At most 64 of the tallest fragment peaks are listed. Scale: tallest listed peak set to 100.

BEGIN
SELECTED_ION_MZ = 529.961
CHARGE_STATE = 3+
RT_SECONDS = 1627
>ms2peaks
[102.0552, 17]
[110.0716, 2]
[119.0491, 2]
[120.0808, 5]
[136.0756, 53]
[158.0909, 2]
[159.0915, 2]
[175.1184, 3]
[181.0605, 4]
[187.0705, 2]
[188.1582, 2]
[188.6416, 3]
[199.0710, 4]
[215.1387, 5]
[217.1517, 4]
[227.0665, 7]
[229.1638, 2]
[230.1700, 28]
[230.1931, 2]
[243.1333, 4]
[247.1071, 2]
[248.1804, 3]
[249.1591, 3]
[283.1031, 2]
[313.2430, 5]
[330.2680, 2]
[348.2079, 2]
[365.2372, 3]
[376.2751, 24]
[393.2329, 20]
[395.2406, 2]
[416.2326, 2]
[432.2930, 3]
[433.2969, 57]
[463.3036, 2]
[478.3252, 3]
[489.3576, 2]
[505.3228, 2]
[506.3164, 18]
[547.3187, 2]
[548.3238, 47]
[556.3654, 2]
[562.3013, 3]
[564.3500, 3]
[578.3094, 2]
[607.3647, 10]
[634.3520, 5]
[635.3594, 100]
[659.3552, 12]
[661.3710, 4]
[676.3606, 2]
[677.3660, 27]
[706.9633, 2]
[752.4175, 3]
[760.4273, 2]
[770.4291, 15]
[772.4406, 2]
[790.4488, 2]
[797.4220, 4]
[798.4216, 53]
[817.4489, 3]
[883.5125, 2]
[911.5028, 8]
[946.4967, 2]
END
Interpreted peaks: y1 +K[TMT6plex] at 376.28; y1++ at 188.64; y2 +G at 433.30; y2++ at 217.15; y3 +D at 548.32; y4 +E at 677.37; y5 +L at 790.45; b1 +[TMT6plex]-Y at 393.23; b2 +L at 506.32; b3 +E at 635.36; b4 +Y at 798.42; b5 +L at 911.50; y4-H2O at 659.36; y5-H2O at 772.44; a1 at 365.24; a2 at 478.33; a3 at 607.36; a4 at 770.43; a5 at 883.51; int LE-CO at 215.14; int LE at 243.13; imm E at 102.06; imm Y at 136.08; intact tag at 230.17
ID: [TMT6plex]-YLEYLEDGK[TMT6plex], probability 0.99
Monoisotopic mass: 1586.8598 Da
Explained intensity: 83%
Bond coverage: 8 of 8
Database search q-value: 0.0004
Organism: Gallus gallus
Stretches of unproven order: none

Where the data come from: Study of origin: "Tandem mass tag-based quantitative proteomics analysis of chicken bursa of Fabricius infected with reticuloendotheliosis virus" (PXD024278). Sampled organism(s): Gallus gallus. Sample conditions: strain: specific-pathogen-free chicken; material: bursa of Fabricius; fraction: 5. Proteins were subjected to digestion with trypsin. Data were collected with HCD fragmentation on Q Exactive Plus.